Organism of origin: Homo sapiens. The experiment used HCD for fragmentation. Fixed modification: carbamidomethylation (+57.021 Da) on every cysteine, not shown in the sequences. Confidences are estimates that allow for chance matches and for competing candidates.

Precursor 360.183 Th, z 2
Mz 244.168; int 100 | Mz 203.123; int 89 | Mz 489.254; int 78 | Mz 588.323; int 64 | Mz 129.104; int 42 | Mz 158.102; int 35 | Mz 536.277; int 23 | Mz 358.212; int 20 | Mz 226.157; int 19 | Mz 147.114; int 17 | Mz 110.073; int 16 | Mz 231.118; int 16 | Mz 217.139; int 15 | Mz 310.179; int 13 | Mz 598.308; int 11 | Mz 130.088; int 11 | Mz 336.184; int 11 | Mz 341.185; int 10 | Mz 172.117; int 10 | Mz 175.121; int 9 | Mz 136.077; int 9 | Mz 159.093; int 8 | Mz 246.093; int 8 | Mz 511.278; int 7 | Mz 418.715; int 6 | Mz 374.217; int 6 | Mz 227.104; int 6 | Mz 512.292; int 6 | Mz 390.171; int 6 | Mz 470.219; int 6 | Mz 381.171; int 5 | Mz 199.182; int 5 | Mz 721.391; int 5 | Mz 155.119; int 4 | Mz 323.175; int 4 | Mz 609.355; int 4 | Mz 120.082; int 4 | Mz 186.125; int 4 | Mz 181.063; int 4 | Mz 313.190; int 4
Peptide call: MVMNPK (almost certain, 99%)
Formula: C30H54N8O8S2
Calculated monoisotopic mass: 718.3506 Da
Bond coverage: 5 of 5
Source protein: Carbohydrate sulfotransferase 9 (CHST9, Q7L1S5)
Species: Homo sapiens
Measured neutral mass: 718.351 Da
Order not shown by the fragments: none
Assigned peaks: y1-H2O = 129.104 | y1-NH3 = 130.088 | y1 = 147.114 | a2 = 203.123 | y2-H2O = 226.157 | b2 = 231.118 | y2 = 244.168 | MN internal = 246.093 | y3-NH3 = 341.185 | y3 = 358.212 | y4 = 489.254 | y5 = 588.323